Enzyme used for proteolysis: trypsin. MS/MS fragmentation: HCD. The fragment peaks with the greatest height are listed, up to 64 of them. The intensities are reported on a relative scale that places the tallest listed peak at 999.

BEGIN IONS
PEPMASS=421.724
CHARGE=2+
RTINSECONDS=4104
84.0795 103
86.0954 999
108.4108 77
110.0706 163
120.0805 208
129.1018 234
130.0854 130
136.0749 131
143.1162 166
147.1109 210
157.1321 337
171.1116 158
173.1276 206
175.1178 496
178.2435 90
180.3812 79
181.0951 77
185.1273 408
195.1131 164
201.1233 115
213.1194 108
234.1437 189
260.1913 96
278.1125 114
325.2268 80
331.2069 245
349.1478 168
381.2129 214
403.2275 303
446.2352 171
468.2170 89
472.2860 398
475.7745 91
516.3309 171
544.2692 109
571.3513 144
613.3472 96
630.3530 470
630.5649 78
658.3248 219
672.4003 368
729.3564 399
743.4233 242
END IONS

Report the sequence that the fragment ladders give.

Converting the precursor at m/z 421.724 (2+) to neutral mass gives 841.433 Da.

Take water plus a proton (19.018) as the start and read the y series from the C-terminus:
y1 147.1109: +128.0931 = K
y2 234.1437: +87.0328 = S
y3 381.2129: +147.0692 = F
y4 544.2692: +163.0563 = Y
y5 658.3248: +114.0556 = N
y6 729.3564: +71.0316 = A
Whole peptide (MH+) minus the last y ion: 113.08 = L/I

The peptide IANYFSK is the match, with a theoretical mass of 841.433 Da. Telling L from I takes more than these masses.

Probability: 99%
Peaks accounted for: [(147.1109, "y(1)"), (234.1437, "y(2)"), (381.2129, "y(3)"), (544.2692, "y(4)"), (658.3248, "y(5)"), (729.3564, "y(6)"), (185.1273, "b(2)"), (129.1018, "y(1)-H2O"), (130.0854, "y(1)-NH3"), (157.1321, "a(2)"), (349.1478, "ANY internal"), (84.0795, "imm. K-NH3"), (86.0954, "imm. L/I"), (120.0805, "imm. F"), (136.0749, "imm. Y")]